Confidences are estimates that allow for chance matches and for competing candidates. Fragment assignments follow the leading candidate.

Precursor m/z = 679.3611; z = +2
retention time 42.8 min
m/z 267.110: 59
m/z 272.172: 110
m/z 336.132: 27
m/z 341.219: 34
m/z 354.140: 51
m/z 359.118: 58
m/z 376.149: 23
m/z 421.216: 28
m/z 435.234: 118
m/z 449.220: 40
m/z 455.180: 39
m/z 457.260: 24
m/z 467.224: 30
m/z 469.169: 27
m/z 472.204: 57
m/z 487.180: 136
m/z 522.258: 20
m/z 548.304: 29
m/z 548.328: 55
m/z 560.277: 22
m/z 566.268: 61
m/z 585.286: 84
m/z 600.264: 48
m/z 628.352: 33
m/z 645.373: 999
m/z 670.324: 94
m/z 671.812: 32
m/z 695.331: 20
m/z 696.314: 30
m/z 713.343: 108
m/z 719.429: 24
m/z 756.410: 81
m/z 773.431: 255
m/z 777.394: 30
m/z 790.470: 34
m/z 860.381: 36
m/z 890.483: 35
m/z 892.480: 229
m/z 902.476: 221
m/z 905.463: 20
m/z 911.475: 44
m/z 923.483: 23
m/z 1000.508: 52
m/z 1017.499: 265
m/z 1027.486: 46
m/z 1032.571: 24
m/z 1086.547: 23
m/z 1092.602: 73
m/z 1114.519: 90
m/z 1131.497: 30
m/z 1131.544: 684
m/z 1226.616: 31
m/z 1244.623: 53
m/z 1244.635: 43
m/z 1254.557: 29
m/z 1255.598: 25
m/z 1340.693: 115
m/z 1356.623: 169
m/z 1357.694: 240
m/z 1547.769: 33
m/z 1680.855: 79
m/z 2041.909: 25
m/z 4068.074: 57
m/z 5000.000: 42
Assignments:
y2	272.172
b3	341.219
int(NDE)	359.118
y3	435.234
int(LNDE)	472.204
int(NDEQ)	487.180
b5	585.286
y5-17	628.352
y5	645.373
b6-18	695.331
b6-17	696.314
b6	713.343
y6-17	756.410
y6	773.431
y7	902.476
b8-18	905.463
b8	923.483
y8	1017.499
b9	1086.547
y9-17	1114.519
y9	1131.544
y10-18	1226.616
y10	1244.623
Top candidate: LLNDEQPLYPR
Reliability: very strong, 99%
Calculated monoisotopic mass: 1356.7038 Da
Mass error: +2.9 ppm
Share of listed intensity explained: 61%
Cleavages seen: 8 of 10
Order not fixed by the main ion series: P7-L8, P10-R11

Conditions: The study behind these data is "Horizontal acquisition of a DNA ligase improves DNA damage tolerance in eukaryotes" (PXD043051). The sample analysed here came from Adineta vaga. The sample: material: whole animal soluble protein extract. The proteins underwent trypsin digestion. Recorded on timsTOF Pro.